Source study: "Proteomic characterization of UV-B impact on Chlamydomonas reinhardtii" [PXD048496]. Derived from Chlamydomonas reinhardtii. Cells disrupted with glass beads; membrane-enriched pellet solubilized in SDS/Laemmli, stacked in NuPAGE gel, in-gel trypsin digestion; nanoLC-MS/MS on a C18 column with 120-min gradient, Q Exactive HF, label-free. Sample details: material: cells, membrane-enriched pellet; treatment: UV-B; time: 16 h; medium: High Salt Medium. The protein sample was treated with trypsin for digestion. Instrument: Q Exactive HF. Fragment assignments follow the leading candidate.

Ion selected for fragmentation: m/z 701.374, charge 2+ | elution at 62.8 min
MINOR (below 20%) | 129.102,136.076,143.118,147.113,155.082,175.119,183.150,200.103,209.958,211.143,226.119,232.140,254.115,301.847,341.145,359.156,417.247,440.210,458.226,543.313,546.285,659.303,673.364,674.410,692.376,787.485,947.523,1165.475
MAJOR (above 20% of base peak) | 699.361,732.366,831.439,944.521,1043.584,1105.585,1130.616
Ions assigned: {"y1 +R": 175.119, "y3 +LE": 417.247, "y4 +E": 546.285, "y5 +W": 732.366, "y6 +V": 831.439, "y7 +L": 944.521, "y8 +V": 1043.584, "y9 +S": 1130.616, "b3 +[Formyl]-DKS": 359.156, "b4 +V": 458.226, "b2-H2O": 254.115, "b3-H2O": 341.145, "b4-H2O": 440.210, "p-H2O 2+": 692.376}
Candidate: [Formyl]-DKSVLVWELER
Estimated confidence: favoured, 70%
Other contenders: DK[Formyl]SVLVWELER (outside chance, 15%); something else (outside chance, 15%)
Precursor neutral mass: 1400.733 Da